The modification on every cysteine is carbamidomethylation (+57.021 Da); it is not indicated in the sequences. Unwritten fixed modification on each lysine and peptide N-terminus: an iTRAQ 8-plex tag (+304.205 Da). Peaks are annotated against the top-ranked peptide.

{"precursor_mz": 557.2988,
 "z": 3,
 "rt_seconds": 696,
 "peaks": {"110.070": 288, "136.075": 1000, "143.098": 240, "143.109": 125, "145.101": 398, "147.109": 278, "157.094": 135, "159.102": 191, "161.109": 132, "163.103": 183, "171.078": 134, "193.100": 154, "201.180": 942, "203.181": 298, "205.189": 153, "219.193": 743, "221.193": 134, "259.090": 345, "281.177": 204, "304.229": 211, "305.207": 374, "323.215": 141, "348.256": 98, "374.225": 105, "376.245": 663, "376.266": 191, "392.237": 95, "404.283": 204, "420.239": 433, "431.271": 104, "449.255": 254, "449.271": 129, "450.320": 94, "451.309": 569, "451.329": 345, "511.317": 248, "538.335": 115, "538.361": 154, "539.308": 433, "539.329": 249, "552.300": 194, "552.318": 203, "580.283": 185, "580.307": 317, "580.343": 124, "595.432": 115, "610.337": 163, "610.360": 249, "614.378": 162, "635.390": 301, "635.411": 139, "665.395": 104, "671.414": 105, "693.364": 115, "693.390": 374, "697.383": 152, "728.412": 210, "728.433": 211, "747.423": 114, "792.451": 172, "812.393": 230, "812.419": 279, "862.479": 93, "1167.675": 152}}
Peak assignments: {"451.31": "y(1) +K", "614.38": "y(2) +Y", "671.41": "y(3) +G", "728.43": "y(4) +G", "376.25": "b(1) +A", "539.31": "b(2) +Y", "610.36": "b(3) +A", "697.38": "b(4) +S", "348.26": "a(1)", "511.32": "a(2)", "136.08": "Imm-Y"}
Candidates, best first:
1. AYASNMGGYK (prob. 99%)
Mods: only the fixed ones
Chemical formula: C60[13C]14H116N18[15N]2O21S
Monoisotopic mass: 1668.8755 Da
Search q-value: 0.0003
Observed mass: 1668.875 Da
Order not fixed by the main ion series: N5-M6

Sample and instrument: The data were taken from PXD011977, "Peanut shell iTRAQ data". The sample was prepared from Arachis hypogaea. Sample conditions: run type: fraction series; material: shell; extract: high-pH reversed-phase peptide fraction; itraq channels: mixed treatment conditions. Proteolysis was carried out with trypsin. Run on TripleTOF 5600.